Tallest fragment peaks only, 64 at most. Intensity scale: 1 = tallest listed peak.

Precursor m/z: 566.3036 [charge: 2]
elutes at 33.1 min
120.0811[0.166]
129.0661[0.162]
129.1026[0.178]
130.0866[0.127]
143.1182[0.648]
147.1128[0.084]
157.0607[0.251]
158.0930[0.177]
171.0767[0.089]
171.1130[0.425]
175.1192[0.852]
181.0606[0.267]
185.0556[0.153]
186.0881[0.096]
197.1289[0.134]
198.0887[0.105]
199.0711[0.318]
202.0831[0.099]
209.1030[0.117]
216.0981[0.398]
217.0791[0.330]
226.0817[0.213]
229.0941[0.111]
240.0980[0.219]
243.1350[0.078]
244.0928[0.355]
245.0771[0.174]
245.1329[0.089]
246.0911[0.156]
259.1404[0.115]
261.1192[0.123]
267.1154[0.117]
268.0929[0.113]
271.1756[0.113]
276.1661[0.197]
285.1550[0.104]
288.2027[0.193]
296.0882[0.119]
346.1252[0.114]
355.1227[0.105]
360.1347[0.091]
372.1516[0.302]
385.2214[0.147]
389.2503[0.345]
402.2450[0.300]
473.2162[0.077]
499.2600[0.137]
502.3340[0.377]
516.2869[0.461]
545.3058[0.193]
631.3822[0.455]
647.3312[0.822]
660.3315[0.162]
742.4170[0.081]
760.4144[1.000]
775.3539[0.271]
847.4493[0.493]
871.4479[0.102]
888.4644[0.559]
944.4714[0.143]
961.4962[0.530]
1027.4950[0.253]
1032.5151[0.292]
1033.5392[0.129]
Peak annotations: 143.1182: a2; 158.0930: y1-NH3; 171.1130: b2; 175.1192: y1; 259.1404: y2-NH3; 276.1661: y2; 285.1550: b3; 346.1252: internal-SEE; 389.2503: y3; 502.3340: y4; 631.3822: y5; 742.4170: y6-H2O; 760.4144: y6; 847.4493: y7; 944.4714: y8-NH3; 961.4962: y8; 1032.5151: y9
Possible identities:
- VANSEELLTR (prob. 99%)
Modifications: none
Theoretical neutral mass: 1130.5932 Da
Intensity explained: 40%
Bond coverage: 9 of 9
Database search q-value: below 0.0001
Measured neutral mass: 1130.593 Da
Probable co-eluting peptide: NEQLMNNIR [z=2] - 244.0928: b2; 288.2027: y2; 372.1516: b3; 402.2450: y3; 516.2869: y4; 647.3312: y5; 888.4644: y7

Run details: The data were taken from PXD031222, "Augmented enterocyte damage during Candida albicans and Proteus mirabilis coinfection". Species in the dataset: Candida albicans and Proteus mirabilis HI4320. The proteins underwent trypsin digestion. Acquisition was done on Q Exactive HF.